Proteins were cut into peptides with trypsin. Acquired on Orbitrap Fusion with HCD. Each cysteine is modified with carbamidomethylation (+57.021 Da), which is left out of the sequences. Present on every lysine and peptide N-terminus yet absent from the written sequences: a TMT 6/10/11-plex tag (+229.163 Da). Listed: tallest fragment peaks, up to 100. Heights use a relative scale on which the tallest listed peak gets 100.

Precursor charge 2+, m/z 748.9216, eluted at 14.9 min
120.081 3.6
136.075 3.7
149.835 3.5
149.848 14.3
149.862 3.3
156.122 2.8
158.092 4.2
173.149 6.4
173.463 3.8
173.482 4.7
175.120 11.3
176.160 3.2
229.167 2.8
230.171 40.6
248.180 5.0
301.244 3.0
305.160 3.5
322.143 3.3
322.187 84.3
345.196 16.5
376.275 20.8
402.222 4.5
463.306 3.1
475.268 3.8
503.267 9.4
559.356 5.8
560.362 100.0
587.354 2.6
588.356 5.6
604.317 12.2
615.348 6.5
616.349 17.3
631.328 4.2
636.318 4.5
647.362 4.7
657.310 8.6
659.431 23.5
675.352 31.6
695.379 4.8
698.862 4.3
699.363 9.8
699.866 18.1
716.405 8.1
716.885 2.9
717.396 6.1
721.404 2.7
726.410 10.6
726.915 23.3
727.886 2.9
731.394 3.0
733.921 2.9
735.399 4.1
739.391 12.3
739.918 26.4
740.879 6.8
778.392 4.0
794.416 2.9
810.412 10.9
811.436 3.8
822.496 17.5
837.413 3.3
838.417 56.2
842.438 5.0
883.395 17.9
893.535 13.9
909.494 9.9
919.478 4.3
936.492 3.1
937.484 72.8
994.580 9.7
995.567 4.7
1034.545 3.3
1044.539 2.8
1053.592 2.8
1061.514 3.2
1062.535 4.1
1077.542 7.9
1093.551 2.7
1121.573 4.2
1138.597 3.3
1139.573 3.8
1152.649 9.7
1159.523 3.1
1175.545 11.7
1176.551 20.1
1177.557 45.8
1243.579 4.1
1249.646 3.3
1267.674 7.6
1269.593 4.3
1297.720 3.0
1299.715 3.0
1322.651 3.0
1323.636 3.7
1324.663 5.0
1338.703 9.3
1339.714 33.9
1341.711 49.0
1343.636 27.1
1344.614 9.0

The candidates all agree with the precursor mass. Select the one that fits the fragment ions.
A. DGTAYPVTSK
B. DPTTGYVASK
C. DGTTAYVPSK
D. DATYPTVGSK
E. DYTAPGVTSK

Selected: C, DGTTAYVPSK.

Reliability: 0.99
Explained peaks: 376.28 y1+; 463.31 y2+; 560.36 y3+; 659.43 y4+; 822.50 y5+; 893.54 y6+; 994.58 y7+; 1152.65 y9+; 345.20 b1+; 402.22 b2+; 503.27 b3+; 604.32 b4+; 675.35 b5+; 838.42 b6+; 937.48 b7+; 1034.55 b8+; 1121.57 b9+; 919.48 b7-H2O+; 475.27 a3+; 647.36 a5+; 909.49 a7+; 739.92 p-H2O++; 136.08 imm. Y; 230.17 intact tag